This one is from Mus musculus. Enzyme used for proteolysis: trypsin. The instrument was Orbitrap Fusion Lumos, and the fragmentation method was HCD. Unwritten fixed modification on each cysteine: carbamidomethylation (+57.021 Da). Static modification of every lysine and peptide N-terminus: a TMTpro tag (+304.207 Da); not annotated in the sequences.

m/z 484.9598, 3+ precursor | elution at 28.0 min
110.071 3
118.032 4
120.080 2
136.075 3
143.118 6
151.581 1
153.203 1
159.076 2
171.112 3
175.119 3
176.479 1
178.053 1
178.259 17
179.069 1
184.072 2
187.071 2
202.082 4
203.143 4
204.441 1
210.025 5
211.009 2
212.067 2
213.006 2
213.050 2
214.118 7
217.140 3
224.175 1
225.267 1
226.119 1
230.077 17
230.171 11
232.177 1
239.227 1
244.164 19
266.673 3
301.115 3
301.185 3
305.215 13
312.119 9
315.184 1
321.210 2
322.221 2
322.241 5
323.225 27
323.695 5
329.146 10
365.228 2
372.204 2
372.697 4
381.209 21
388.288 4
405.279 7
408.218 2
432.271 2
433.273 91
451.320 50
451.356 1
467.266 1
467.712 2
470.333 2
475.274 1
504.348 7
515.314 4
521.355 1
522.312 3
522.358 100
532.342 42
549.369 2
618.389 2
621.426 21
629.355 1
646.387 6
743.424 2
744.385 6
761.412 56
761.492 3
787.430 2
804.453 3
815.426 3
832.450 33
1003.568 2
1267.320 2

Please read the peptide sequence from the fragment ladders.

The neutral mass of the precursor (m/z 484.9598, 3+) is 1451.858 Da.

Beginning at water plus a proton (19.018), read the y ions from the C-terminus:
y1 451.320: +432.302 = K(+304.21)
y2 522.358: +71.038 = A
y3 621.426: +99.068 = V
Remainder from the last y ion to MH+: 831.44 = a gap (residues unknown)

We read the b series from the N-terminus, starting from a proton (1.007):
b1 433.273: +432.266 = Q with the terminal +304.21
b2 532.342: +99.069 = V
b3 646.387: +114.045 = N
b4 761.412: +115.025 = D
b5 832.450: +71.038 = A
The whole peptide (MH+ - H2O) lies 602.40 above the last b ion, matching a gap (residues unknown)

It matches QVNDAVAK, which is 1451.859 Da by calculation.

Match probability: 99%
Fragment matches: int(AV-28) at 143.118 | int(DA-28) at 159.076 | int(AV) at 171.112 | int(DA) at 187.071 | int(ND-28) at 202.082 | int(VN) at 214.118 | int(ND) at 230.077 | int(NDA) at 301.115 | intact tag at 305.215 | int(VND) at 329.146 | a_1 at 405.279 | b_1 at 433.273 | y_1 at 451.320 | a_2 at 504.348 | b_2-17 at 515.314 | y_2 at 522.358 | b_2 at 532.342 | a_3 at 618.389 | y_3 at 621.426 | b_3-17 at 629.355 | b_3 at 646.387 | b_4-17 at 744.385 | b_4 at 761.412 | a_5 at 804.453 | b_5-17 at 815.426 | b_5 at 832.450 | y_7-17 at 1003.568